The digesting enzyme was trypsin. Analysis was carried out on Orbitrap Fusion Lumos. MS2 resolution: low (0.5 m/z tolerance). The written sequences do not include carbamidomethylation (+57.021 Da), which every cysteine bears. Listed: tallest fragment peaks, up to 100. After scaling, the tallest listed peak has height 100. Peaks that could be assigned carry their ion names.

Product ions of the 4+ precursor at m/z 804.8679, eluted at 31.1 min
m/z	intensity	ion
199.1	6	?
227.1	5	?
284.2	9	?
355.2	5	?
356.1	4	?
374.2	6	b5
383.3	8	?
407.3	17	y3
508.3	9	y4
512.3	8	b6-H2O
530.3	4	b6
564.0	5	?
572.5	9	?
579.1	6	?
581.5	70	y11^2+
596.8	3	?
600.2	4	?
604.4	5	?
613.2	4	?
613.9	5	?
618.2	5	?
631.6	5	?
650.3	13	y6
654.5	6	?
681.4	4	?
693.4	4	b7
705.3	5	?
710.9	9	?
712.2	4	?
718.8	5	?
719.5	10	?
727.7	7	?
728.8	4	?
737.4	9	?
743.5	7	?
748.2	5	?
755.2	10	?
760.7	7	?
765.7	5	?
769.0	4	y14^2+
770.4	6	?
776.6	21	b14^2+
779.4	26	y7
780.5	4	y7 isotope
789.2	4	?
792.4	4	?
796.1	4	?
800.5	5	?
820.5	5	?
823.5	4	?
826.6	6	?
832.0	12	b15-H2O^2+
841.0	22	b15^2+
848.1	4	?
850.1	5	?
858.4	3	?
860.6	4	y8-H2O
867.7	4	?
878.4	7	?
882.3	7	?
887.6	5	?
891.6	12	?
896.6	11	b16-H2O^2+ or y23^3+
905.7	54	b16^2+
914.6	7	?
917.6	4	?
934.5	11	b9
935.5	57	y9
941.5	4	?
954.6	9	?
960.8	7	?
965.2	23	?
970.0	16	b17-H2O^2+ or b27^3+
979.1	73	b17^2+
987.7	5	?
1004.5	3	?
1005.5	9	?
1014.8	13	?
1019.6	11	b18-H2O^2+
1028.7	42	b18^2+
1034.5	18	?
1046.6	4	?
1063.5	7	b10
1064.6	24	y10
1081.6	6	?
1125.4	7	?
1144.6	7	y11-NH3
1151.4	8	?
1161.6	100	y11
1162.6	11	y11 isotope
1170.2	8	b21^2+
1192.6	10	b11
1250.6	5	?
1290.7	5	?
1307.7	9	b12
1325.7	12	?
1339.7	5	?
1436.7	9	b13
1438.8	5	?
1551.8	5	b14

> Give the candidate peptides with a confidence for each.
SGGGDRYLKEEDEDEEFVPEGVEAATPYK (firm, 99%)

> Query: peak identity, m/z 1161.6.
That peak, m/z 1161.6, is y11: the last 11 residues (PEGVEAATPYK), charge 1+.

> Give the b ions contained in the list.
b5, b6, b7, b9, b10, b11, b12, b13, b14, b15, b16, b17, b18 and b21.

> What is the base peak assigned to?
Peak m/z 1161.6 -> y11: the last 11 residues (PEGVEAATPYK), charge 1+.

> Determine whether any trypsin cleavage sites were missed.
2 found, after R6 and K9.